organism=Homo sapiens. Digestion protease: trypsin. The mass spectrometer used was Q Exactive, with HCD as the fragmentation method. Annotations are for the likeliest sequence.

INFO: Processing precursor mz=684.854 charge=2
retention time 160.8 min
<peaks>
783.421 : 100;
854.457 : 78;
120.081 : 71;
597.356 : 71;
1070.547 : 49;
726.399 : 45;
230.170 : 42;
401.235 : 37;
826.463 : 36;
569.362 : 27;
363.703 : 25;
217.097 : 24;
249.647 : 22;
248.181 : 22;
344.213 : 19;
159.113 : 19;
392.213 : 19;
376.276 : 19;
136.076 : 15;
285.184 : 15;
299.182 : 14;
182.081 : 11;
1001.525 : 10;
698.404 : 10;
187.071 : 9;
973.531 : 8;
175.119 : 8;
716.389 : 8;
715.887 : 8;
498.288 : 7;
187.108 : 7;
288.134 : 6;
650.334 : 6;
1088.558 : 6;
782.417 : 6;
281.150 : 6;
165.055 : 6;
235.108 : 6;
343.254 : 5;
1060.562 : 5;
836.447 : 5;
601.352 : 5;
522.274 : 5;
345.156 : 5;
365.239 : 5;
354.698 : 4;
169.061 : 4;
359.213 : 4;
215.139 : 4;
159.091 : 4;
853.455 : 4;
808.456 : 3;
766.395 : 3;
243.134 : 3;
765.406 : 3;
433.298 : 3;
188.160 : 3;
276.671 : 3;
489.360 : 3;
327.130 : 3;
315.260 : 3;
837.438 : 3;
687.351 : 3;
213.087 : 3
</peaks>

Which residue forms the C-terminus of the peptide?
Tyrosine, symbol Y.

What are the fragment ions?
y1 +Y (182.081); y2 +V (281.150); b1 +[TMT6plex]-N (344.213); b2 +G (401.235); b3 +P (498.288); b4 +V (597.356); b5 +E (726.399); b6 +G (783.421); b7 +A (854.457); b8 +F (1001.525); b9 +S (1088.558); b6-H2O (765.406); b6-NH3 (766.395); b7-H2O (836.447); b7-NH3 (837.438); b9-H2O (1070.547); a4 (569.362); a5 (698.404); a7 (826.463); a8 (973.531); a9 (1060.562); int(SV-CO) (159.113); int(EG-H2O) (169.061); int(EG) (187.071); int(SV) (187.108); int(FS-H2O) (217.097); int(FS) (235.108); imm F (120.081); imm Y (136.076); cleaved tag (230.170)

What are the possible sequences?
[TMT6plex]-NGPVEGAFSVY (high, 99%)